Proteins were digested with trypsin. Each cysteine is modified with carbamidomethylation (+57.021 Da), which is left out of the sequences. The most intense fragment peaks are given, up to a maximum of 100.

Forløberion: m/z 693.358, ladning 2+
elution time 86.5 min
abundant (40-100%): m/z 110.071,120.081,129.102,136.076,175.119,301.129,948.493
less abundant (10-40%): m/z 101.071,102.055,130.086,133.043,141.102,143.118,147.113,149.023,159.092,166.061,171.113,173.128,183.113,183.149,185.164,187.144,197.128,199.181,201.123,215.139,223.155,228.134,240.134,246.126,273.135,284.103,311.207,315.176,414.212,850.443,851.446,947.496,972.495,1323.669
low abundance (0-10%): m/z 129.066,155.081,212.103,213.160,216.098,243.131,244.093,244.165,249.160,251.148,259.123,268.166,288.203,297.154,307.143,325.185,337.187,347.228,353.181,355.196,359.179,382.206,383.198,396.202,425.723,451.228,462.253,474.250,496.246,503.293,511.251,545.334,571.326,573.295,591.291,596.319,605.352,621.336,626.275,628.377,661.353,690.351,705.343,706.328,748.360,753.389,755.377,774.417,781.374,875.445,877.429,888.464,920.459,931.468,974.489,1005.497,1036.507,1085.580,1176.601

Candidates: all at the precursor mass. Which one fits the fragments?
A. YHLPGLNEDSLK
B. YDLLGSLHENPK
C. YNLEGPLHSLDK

Best fit: A
The matched b and y ions number 10 for A, 2 for B and 2 for C.

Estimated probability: 99%
Assignments:
imm(E)	102.055
imm(H)	110.071
y1-H2O	129.102
y1-NH3	130.086
imm(Y)	136.076
y1	147.113
internal-LPG	268.166
a2	273.135
b2	301.129
y3	347.228
internal-PGLN	382.206
b3-H2O	396.202
b3	414.212
y4	462.253
internal-PGLNE	511.251
y5	591.291
internal-PGLNED	626.275
y6	705.343
y8	875.445
y9	972.495
y10	1085.580